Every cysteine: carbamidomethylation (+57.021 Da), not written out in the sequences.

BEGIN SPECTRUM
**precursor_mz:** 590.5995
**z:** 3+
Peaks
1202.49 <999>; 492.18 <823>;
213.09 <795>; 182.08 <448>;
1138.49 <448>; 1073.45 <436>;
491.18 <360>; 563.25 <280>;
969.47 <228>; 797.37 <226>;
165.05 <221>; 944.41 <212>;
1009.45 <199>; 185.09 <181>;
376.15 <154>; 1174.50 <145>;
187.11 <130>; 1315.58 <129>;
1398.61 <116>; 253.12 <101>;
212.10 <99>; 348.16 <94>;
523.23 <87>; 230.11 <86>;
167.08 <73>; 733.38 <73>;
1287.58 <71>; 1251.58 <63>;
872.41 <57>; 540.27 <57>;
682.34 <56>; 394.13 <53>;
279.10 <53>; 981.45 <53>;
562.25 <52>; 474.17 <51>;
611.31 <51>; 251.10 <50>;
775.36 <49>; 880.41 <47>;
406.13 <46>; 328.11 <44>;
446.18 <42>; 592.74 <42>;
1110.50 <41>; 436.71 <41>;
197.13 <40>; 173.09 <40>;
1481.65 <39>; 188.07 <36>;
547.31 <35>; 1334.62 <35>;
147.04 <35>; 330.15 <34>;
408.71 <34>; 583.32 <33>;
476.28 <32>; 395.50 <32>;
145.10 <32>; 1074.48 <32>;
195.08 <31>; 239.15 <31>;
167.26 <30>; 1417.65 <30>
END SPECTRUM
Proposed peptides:
* VRM(ox)HAADM(ox)EEITTAY (99%)
Mods: oxidation on M3 and oxidation on M8 | Theoretical neutral mass: 1768.7760 Da | Explained intensity: 47% | Bonds covered: 10 of 14 | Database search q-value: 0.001 | Protein match: Elongation factor G, mitochondrial (gfm-1, Q9XV52) | Location: 396-410 | Stretches of unproven order: V1-H4
Marked peaks: 1202.49: b10 | 182.08: y1 | 1138.49: b10-64 | 1073.45: b9 | 797.37: b7 | 944.41: b8 | 1009.45: b9-64 | 1174.50: a10 | 1315.58: b11 | 1398.61: b12-18 | 253.12: y2 | 733.38: b7-64 | 1287.58: a11 | 1251.58: b11-64 | 540.27: b4 | 682.34: b6 | 611.31: b5 | 880.41: b8-64 | 406.13: int(M(ox)EE) | 592.74: b10-18(2+) | 547.31: b5-64 | 583.32: a5 | 476.28: b4-64 | 239.15: b2-17

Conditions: Sample species: Caenorhabditis elegans. Sample details: strain: syp-4::ha(ie29); gfp::cosa-1(meIs8); genotype: HA-tagged SYP-4, GFP-tagged COSA-1; material: meiotic nuclei from germline; time: young adult (48 hours after L1); medium: peptone-enriched nematode growth medium with E. coli OP50; treatment: bait: anti-HA antibody (SYP-4::HA); extract: anti-HA immunoprecipitation, in-gel digestion. Digestion: chymotrypsin.